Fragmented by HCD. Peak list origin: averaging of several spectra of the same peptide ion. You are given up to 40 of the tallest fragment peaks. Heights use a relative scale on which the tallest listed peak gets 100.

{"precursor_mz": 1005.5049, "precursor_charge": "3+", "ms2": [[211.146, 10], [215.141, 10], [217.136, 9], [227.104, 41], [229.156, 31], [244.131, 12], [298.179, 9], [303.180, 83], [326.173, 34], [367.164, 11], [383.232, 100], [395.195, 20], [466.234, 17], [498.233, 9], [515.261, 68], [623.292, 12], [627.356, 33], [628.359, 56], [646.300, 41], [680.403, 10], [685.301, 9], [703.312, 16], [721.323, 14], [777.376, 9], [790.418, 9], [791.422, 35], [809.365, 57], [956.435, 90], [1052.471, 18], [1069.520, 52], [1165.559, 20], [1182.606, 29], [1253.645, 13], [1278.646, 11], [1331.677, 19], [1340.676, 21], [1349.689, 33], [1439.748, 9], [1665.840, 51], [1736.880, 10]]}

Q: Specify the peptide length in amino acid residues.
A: It has 28 residues.

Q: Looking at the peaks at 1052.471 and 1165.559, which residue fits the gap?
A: Subtraction gives 113.088, which matches the residue mass of leucine or isoleucine (L/I) (113.084).

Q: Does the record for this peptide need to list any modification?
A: No reportable modification.

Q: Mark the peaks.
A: 303.180 y2; 515.261 y4; 646.300 y5; 809.365 y6; 956.435 y7; 1069.520 y8; 1182.606 y9; 1253.645 y10; 1340.676 y11; 1439.748 y12; 1665.840 y14; 1736.880 y15; 721.323 b8; 1052.471 b11; 1165.559 b12; 1278.646 b13; 1349.689 b14; 498.233 y4-NH3; 703.312 b8-H2O; 1331.677 b14-H2O; 227.104 internal-PE; 326.173 internal-PEV

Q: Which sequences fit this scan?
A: MATSTGATPAYLLAPEVSALLFYMPDQR (0.99)

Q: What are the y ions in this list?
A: y2, y4, y5, y6, y7, y8, y9, y10, y11, y12, y14 and y15.

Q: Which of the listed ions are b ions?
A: b8, b11, b12, b13 and b14.